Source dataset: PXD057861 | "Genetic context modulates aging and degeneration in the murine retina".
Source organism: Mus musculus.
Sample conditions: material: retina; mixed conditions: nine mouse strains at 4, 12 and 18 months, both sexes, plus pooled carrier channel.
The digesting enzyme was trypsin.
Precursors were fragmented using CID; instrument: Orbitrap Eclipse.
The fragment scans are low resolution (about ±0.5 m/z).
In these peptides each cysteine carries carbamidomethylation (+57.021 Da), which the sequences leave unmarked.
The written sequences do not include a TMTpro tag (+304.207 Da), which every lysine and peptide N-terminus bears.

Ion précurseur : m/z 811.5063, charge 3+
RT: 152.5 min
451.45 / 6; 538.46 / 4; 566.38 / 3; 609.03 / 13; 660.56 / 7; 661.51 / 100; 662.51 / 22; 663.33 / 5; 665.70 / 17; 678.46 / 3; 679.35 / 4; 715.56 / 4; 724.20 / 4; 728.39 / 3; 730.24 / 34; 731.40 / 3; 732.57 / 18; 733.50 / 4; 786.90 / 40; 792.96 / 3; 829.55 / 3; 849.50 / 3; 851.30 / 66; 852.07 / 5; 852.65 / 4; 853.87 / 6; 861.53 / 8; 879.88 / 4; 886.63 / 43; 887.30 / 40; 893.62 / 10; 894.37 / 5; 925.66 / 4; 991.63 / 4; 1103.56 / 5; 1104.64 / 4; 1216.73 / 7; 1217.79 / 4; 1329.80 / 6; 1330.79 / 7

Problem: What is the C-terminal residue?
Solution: Lysine, i.e. K.

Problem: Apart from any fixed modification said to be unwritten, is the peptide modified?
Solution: None.

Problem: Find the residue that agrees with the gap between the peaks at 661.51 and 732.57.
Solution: The observed gap, 71.06, agrees with the residue mass of alanine (A), 71.04.

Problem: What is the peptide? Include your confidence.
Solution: IFLSQPILLELEAPLK
Certainty: very high
Runners-up: n/a

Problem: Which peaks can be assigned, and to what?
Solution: 451.45 = y1 | 609.03 = y8^2+ or b8^2+ | 660.56 = b3-18 | 661.51 = y3 | 662.51 = y3 isotope | 665.70 = y9^2+ or b9^2+ | 678.46 = b3 | 730.24 = b10^2+ | 732.57 = y4 | 733.50 = y4 isotope | 786.90 = b11^2+ | 851.30 = b12^2+ | 861.53 = y5 | 886.63 = b13^2+ | 893.62 = b5 | 991.63 = b15^2+